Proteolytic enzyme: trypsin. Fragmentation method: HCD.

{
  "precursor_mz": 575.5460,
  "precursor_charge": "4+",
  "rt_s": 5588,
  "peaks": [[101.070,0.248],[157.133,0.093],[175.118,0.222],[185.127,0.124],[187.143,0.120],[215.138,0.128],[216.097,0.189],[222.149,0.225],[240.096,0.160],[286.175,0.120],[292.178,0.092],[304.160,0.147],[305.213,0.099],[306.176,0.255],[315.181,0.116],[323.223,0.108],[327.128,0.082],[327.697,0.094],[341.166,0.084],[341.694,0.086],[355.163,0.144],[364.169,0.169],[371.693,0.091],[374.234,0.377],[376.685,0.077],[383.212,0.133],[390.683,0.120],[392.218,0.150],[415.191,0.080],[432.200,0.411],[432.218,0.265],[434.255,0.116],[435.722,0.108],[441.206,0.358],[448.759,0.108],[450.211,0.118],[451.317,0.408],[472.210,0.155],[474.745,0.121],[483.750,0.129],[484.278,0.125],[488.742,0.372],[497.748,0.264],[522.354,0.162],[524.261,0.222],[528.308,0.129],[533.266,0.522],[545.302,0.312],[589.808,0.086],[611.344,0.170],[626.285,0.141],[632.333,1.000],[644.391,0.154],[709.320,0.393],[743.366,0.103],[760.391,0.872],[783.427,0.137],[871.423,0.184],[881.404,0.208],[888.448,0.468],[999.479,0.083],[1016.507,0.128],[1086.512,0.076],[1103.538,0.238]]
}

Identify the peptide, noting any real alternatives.
* [+304.2071]-S[+79.9663]PGTATLALSQQQSLQER [99%]

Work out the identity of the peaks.
imm(Q) 101.07
internal LA-28 157.13
y1 175.12
internal LA 185.13
internal TL-28 187.14
internal TL 215.14
internal SQ 216.10
internal ATL 286.18
y2 304.16
intact tag 305.21
y6-18^2 371.69
y3-17 415.19
y3 432.22
y7-18^2 435.72
b1 472.21
b3-98 528.31
y4 545.30
b3 626.29
y5 632.33
b4-18 709.32
y6-17 743.37
y6 760.39
y7-17 871.42
b6-18 881.40
y7 888.45
y8-17 999.48
y8 1016.51
y9-17 1086.51
y9 1103.54

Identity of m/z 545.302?
The peak at m/z 545.302 is y4: the last 4 residues (LQER), charge 1+.